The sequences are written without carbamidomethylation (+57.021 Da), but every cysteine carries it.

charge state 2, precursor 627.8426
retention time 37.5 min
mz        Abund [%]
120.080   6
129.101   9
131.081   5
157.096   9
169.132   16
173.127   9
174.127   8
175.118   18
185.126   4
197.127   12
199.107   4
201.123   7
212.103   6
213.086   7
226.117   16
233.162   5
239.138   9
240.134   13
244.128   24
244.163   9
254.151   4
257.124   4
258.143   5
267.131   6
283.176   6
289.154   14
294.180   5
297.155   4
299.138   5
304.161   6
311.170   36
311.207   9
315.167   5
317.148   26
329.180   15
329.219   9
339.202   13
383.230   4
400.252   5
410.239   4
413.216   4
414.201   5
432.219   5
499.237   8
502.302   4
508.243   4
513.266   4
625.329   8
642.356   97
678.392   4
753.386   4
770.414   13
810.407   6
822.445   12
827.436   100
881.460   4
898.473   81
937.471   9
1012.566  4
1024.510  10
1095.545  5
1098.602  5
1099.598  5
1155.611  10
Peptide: VGSLAGQPLQER
Confidence in the match: 0.99
Calculated monoisotopic mass: 1253.6728 Da
Precursor mass error: -1.7 ppm
Share of listed intensity explained: 61%
Cleavages seen: 10 of 11
Protein's organism: Homo sapiens
Explained peaks: 175.12 (y1) | 304.16 (y2) | 432.22 (y3) | 642.36 (y5) | 770.41 (y6) | 827.44 (y7) | 898.47 (y8) | 1155.61 (y11) | 157.10 (b2) | 244.13 (b3) | 625.33 (y5-NH3) | 753.39 (y6-NH3) | 810.41 (y7-NH3) | 226.12 (b3-H2O) | 339.20 (b4-H2O) | 410.24 (b5-H2O) | 129.10 (a2) | 173.13 (internal-SL-CO) | 185.13 (internal-LA) | 201.12 (internal-SL) | 240.13 (internal-GSL-H2O) | 257.12 (internal-AGQ) | 258.14 (internal-GSL) | 329.18 (internal-GSLA)

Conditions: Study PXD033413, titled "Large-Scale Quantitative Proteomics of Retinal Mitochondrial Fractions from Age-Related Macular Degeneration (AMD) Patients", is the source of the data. Sample from Homo sapiens. Recorded for this sample: material: retinal pigment epithelium, organelle-enriched fraction; clinical group: early AMD (Minnesota Grading System stage 2). The digesting enzyme was trypsin. MS/MS acquired on Orbitrap Fusion Lumos.